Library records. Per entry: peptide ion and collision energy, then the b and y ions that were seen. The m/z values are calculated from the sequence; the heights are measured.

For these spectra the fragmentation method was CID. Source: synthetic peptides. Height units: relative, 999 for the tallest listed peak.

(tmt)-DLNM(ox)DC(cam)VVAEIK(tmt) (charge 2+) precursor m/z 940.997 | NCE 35
m/z 345.20 intensidad 50 b1; m/z 376.28 intensidad 999 y1;
m/z 458.28 intensidad 30 b2; m/z 489.36 intensidad 120 y2;
m/z 524.31 intensidad 30 y7^2; m/z 572.32 intensidad 170 b3;
m/z 581.82 intensidad 10 y8^2; m/z 618.40 intensidad 30 y3;
m/z 655.34 intensidad 150 y9^2; m/z 689.44 intensidad 50 y4;
m/z 712.36 intensidad 40 y10^2; m/z 719.36 intensidad 30 b4;
m/z 768.90 intensidad 60 y11^2; m/z 788.51 intensidad 250 y5;
m/z 834.39 intensidad 689 b5; m/z 887.58 intensidad 410 y6;
m/z 994.42 intensidad 20 b6; m/z 1047.61 intensidad 649 y7;
m/z 1093.49 intensidad 80 b7; m/z 1162.63 intensidad 110 y8;
m/z 1192.55 intensidad 20 b8; m/z 1263.59 intensidad 40 b9;
m/z 1309.67 intensidad 130 y9; m/z 1392.63 intensidad 50 b10;
m/z 1423.71 intensidad 30 y10; m/z 1505.72 intensidad 260 b11;
m/z 1536.80 intensidad 100 y11

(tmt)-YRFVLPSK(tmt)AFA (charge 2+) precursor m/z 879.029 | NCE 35
m/z 393.23 intensidad 40 b1; m/z 546.82 intensidad 10 b7^2;
m/z 549.33 intensidad 100 b2; m/z 604.87 intensidad 10 y9^2;
m/z 665.42 intensidad 70 y4; m/z 682.92 intensidad 80 y10^2;
m/z 696.40 intensidad 70 b3; m/z 725.45 intensidad 480 b8^2;
m/z 752.45 intensidad 240 y5; m/z 760.97 intensidad 999 b9^2;
m/z 795.47 intensidad 140 b4; m/z 834.51 intensidad 679 b10^2;
m/z 849.50 intensidad 699 y6; m/z 908.56 intensidad 310 b5;
m/z 962.59 intensidad 240 y7; m/z 1005.61 intensidad 20 b6;
m/z 1061.66 intensidad 90 y8; m/z 1092.64 intensidad 40 b7;
m/z 1208.72 intensidad 200 y9; m/z 1364.83 intensidad 20 y10

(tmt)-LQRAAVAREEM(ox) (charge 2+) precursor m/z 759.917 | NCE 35
m/z 343.25 intensidad 28 b1; m/z 385.25 intensidad 14 b5^2;
m/z 434.78 intensidad 14 b6^2; m/z 470.30 intensidad 83 b7^2;
m/z 471.31 intensidad 28 b2; m/z 548.35 intensidad 291 b8^2;
m/z 580.24 intensidad 28 y4; m/z 588.79 intensidad 28 y10^2;
m/z 612.87 intensidad 555 b9^2; m/z 627.41 intensidad 111 b3;
m/z 651.28 intensidad 28 y5; m/z 677.39 intensidad 999 b10^2;
m/z 698.45 intensidad 236 b4; m/z 769.49 intensidad 28 b5;
m/z 821.38 intensidad 28 y7; m/z 868.56 intensidad 55 b6;
m/z 892.42 intensidad 69 y8; m/z 939.59 intensidad 55 b7

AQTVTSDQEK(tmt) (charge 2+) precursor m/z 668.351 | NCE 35
m/z 200.10 intensidad 50 b2; m/z 301.15 intensidad 140 b3;
m/z 376.28 intensidad 450 y1; m/z 400.22 intensidad 110 b4;
m/z 468.75 intensidad 80 y6^2; m/z 501.27 intensidad 100 b5;
m/z 505.32 intensidad 320 y2; m/z 518.28 intensidad 50 y7^2;
m/z 568.80 intensidad 589 y8^2; m/z 588.30 intensidad 100 b6;
m/z 632.83 intensidad 40 y9^2; m/z 633.38 intensidad 330 y3;
m/z 703.33 intensidad 120 b7; m/z 748.40 intensidad 290 y4;
m/z 831.38 intensidad 90 b8; m/z 835.44 intensidad 579 y5;
m/z 936.48 intensidad 999 y6; m/z 960.43 intensidad 210 b9;
m/z 1035.55 intensidad 230 y7; m/z 1136.60 intensidad 210 y8

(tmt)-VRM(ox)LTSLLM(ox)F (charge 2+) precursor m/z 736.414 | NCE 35
m/z 313.12 intensidad 166 y2; m/z 523.82 intensidad 333 b7^2;
m/z 580.36 intensidad 999 b8^2; m/z 653.87 intensidad 999 b9^2;
m/z 1046.62 intensidad 166 b7; m/z 1159.71 intensidad 333 b8

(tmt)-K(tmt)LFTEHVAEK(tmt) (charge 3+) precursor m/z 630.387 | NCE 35
m/z 294.22 intensidad 20 b1^2; m/z 350.76 intensidad 50 b2^2;
m/z 376.28 intensidad 240 y1; m/z 406.75 intensidad 70 y5^2;
m/z 424.29 intensidad 90 b3^2; m/z 471.27 intensidad 10 y6^2;
m/z 474.82 intensidad 130 b4^2; m/z 505.32 intensidad 200 y2;
m/z 521.79 intensidad 60 y7^2; m/z 539.34 intensidad 629 b5^2;
m/z 576.36 intensidad 999 y3; m/z 587.43 intensidad 270 b1;
m/z 595.32 intensidad 110 y8^2; m/z 607.87 intensidad 809 b6^2;
m/z 651.87 intensidad 10 y9^2; m/z 657.40 intensidad 749 b7^2;
m/z 675.42 intensidad 370 y4; m/z 692.92 intensidad 300 b8^2;
m/z 700.51 intensidad 20 b2; m/z 757.44 intensidad 200 b9^2;
m/z 812.48 intensidad 130 y5; m/z 847.58 intensidad 40 b3;
m/z 941.53 intensidad 30 y6; m/z 948.63 intensidad 30 b4;
m/z 1042.57 intensidad 40 y7; m/z 1077.67 intensidad 140 b5;
m/z 1189.64 intensidad 10 y8; m/z 1214.73 intensidad 10 b6

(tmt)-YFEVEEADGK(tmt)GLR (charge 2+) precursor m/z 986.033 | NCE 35
m/z 345.22 intensidad 10 y3; m/z 393.23 intensidad 60 b1;
m/z 540.30 intensidad 50 b2; m/z 602.33 intensidad 20 y9^2;
m/z 651.86 intensidad 20 y10^2; m/z 669.34 intensidad 200 b3;
m/z 759.50 intensidad 999 y5; m/z 768.41 intensidad 90 b4;
m/z 789.92 intensidad 30 y12^2; m/z 813.92 intensidad 20 b10^2;
m/z 842.44 intensidad 10 b11^2; m/z 874.53 intensidad 40 y6;
m/z 897.46 intensidad 150 b5; m/z 898.98 intensidad 110 b12^2;
m/z 945.57 intensidad 140 y7; m/z 1026.50 intensidad 120 b6;
m/z 1074.61 intensidad 90 y8; m/z 1097.54 intensidad 50 b7;
m/z 1203.65 intensidad 70 y9; m/z 1212.56 intensidad 749 b8;
m/z 1302.72 intensidad 110 y10; m/z 1431.76 intensidad 40 y11;
m/z 1578.83 intensidad 70 y12; m/z 1626.84 intensidad 10 b10;
m/z 1796.95 intensidad 40 b12

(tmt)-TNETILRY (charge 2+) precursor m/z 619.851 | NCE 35
m/z 182.08 intensidad 20 y1; m/z 331.22 intensidad 120 b1;
m/z 338.18 intensidad 70 y2; m/z 445.26 intensidad 120 b2;
m/z 451.27 intensidad 70 y3; m/z 529.31 intensidad 999 b7^2;
m/z 564.35 intensidad 60 y4; m/z 574.30 intensidad 559 b3;
m/z 665.40 intensidad 529 y5; m/z 675.35 intensidad 430 b4;
m/z 788.44 intensidad 939 b5; m/z 794.44 intensidad 80 y6;
m/z 901.52 intensidad 529 b6; m/z 908.48 intensidad 240 y7

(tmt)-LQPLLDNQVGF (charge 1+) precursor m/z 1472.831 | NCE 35
m/z 471.31 intensidad 210 b2; m/z 568.37 intensidad 30 b3;
m/z 681.45 intensidad 230 b4; m/z 792.39 intensidad 50 y7;
m/z 794.53 intensidad 250 b5; m/z 909.56 intensidad 999 b6;
m/z 1002.53 intensidad 220 y9; m/z 1023.60 intensidad 210 b7;
m/z 1130.58 intensidad 50 y10; m/z 1151.66 intensidad 729 b8;
m/z 1250.73 intensidad 899 b9; m/z 1307.75 intensidad 420 b10